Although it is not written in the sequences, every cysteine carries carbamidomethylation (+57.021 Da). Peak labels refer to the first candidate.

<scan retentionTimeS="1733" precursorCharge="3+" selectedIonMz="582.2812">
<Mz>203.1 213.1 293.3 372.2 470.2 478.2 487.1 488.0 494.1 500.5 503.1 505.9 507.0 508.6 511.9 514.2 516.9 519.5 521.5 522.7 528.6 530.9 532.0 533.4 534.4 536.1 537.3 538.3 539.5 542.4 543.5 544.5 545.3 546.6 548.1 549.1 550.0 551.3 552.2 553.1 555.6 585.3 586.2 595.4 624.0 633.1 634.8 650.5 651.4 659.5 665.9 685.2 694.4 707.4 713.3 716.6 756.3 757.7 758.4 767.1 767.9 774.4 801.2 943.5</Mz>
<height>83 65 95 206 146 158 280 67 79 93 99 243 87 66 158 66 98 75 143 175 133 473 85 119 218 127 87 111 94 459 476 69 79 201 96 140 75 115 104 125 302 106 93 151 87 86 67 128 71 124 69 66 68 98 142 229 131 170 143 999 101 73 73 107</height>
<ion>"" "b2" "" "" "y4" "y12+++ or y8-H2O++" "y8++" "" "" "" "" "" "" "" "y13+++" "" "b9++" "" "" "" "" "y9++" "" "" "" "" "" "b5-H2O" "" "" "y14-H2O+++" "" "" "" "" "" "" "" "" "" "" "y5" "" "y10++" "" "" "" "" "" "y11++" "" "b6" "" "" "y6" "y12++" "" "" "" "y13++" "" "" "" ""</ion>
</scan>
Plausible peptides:
1) VLTNQESPYQN[Deamidated]HTGR [fairly confident]
Modifications: deamidation on N11 | Chemical formula: C73H113N23O27 | Calculated monoisotopic mass: 1743.8176 Da | Precursor error: +2.4 ppm | Explained intensity: 40% | Organism: Mus musculus | Neutral mass: 1743.822 Da | Stretches of unproven order: V1-L2, P8-Y9, H12-R15

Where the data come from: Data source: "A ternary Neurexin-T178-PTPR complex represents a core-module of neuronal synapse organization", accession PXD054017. The study's record names Mus musculus and Rattus norvegicus. The sample: material: brain membrane fraction; treatment: affinity purification with anti-NRX3; method: Orbitrap Elite, CID top10. For digestion, trypsin was used. Fragment tolerance: 0.5 m/z.